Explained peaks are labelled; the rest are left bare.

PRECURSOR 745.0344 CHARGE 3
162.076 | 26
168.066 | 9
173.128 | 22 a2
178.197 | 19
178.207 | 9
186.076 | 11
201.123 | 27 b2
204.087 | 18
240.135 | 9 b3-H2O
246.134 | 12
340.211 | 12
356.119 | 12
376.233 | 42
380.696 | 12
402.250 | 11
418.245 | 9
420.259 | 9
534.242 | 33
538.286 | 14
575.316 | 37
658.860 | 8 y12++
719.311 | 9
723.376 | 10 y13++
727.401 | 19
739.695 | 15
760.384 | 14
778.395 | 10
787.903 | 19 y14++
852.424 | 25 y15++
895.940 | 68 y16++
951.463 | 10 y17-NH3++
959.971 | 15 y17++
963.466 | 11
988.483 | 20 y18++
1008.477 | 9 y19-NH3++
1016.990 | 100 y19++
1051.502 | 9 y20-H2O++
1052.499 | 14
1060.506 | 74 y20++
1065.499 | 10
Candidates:
  LSGGQSEEEATRNLNAMNALK, probability 90%
PTMs: none
Chemical formula: C90H153N29O35S
Calculated monoisotopic mass: 2232.0805 Da
Explained intensity: 52%
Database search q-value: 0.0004
Source protein: Fructose-bisphosphate aldolase (LOC112292683, A9SQI1)
Protein positions: 265-285
Protein's organism: Physcomitrium patens
Neutral mass: 2232.081 Da
Order not shown by the fragments: A10-K21

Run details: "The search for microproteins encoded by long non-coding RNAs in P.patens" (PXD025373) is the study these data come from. The sample material stems from Physcomitrium patens. Endogenous peptide extraction as described previously; LC-MS/MS on a Q Exactive HF. Prep note: protease digestion skipped. Tandem mass spectra were obtained on Q Exactive HF by means of HCD fragmentation.